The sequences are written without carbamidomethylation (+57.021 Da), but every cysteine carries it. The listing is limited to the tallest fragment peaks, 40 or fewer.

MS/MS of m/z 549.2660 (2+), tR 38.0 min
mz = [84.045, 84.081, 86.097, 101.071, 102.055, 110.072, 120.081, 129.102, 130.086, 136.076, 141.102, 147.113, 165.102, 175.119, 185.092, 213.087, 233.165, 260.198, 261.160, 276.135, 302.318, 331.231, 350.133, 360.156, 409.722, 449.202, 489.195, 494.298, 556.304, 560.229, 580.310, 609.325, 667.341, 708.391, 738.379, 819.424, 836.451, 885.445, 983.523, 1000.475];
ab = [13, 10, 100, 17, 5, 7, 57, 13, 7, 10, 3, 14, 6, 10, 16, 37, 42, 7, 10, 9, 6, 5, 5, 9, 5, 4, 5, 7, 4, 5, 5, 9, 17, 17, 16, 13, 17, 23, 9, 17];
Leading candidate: PDFASYLER 0.99
Chemical formula: C50H72N12O16 | Error: -1.3 ppm | Intensity explained: 57% | Cleavages seen: 6 of 8 | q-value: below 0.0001
Labelled peaks: 175.119: y1+, 580.310: y4+, 667.341: y5+, 738.379: y6+, 885.445: y7+, 1000.475: y8+, 213.087: b2+, 360.156: b3+, 185.092: a2+, 84.045: imm. E-H2O, 86.097: imm. L/I, 102.055: imm. E, 120.081: imm. F, 136.076: imm. Y

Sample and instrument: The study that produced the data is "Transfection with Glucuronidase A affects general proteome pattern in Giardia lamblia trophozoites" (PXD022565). This sample is of Giardia duodenalis assemblage B origin. Recorded for this sample: strain: WBC6; material: trophozoites; genotype: wild type (untransfected); medium: modified TYI-S-33. The digestion used trypsin. Mass spectrometer Q Exactive HF, fragmentation HCD.